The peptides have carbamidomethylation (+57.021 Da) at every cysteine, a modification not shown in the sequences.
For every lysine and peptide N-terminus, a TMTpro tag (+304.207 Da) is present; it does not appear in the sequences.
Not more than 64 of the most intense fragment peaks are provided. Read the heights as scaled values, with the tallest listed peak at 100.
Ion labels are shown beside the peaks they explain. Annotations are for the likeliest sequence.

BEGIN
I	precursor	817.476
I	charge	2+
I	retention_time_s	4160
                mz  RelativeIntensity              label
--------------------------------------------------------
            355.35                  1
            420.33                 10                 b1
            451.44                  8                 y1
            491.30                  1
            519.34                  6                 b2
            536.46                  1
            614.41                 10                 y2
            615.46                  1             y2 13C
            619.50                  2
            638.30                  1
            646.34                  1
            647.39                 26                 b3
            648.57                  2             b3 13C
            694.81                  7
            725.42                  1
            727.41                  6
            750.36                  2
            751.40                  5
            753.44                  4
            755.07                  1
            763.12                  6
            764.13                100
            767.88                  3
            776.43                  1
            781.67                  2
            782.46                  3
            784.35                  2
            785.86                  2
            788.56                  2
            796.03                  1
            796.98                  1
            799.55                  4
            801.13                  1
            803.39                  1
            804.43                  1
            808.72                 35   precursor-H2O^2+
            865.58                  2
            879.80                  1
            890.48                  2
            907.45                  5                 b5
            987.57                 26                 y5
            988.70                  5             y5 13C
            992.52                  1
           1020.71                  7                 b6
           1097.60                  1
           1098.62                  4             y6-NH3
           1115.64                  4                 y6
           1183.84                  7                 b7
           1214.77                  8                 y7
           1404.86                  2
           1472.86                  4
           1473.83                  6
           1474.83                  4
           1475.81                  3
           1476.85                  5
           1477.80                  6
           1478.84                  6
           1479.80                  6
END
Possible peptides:
* DVQPYLYK [0.99]
Mods: only the fixed ones | Matched intensity: 43% | Organism: Homo sapiens | Precursor neutral mass: 1632.937 Da

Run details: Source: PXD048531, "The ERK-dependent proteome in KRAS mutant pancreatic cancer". In terms of species, the sample is from Homo sapiens. Sample conditions: material: cultured cells; health: pancreatic ductal adenocarcinoma (KRAS mutant); extract: total peptides (global proteome); multiplexed conditions: SCH772984 1 uM vs vehicle (DMSO), 1 h and 24 h; fraction: 8. Proteins were digested with trypsin. For these measurements the instrument was Orbitrap Fusion Lumos and fragmentation was done by CID. Fragments were measured at unit resolution, so match them within 0.5 m/z.